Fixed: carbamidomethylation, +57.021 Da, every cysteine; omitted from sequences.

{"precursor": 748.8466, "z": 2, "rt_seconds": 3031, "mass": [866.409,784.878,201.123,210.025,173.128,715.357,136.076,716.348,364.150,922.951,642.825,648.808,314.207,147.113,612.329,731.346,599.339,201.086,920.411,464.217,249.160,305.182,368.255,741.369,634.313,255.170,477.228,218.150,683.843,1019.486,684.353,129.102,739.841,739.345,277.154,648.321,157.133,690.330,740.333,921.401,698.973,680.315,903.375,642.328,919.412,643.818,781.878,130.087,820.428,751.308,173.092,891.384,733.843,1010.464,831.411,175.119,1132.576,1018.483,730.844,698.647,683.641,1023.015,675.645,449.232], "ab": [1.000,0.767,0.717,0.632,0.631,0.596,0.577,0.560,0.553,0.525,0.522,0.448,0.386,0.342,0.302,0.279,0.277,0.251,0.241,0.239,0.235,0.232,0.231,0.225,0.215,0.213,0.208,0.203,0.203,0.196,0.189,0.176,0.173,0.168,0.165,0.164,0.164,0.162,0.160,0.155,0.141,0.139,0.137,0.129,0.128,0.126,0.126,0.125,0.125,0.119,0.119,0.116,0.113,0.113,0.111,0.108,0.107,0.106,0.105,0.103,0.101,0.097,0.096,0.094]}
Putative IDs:
  AEYLVSYDNLSAK, carrying an aluminium ion in place of three protons (+23.958 Da) at an undetermined site | 0.90
From protein: Phycobilisome 32.1 kDa linker polypeptide, phycocyanin-associated, rod 2 (cpcC2, P73204)
Taxon: Synechocystis sp.
Observed mass: 1495.679 Da
Fragment annotation: y2-NH3 at 201.123, immonium Y at 136.076, b3 at 364.150, y11++ at 648.808, y1 at 147.113, b2 at 201.086, y3 at 305.182, b4 at 477.228, y2 at 218.150, y1-H2O at 129.102, prec-H2O++ at 739.841, prec-NH3++ at 740.333, y8-H2O at 903.375, y1-NH3 at 130.087, a2 at 173.092

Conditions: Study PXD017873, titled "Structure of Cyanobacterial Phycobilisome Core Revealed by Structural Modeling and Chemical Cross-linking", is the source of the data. The material is from Synechocystis sp. PCC 6803 substr. GT-S. Sample conditions: treatment: BS3 chemical cross-linking. The sample was digested using trypsin. The data come from Q Exactive HF.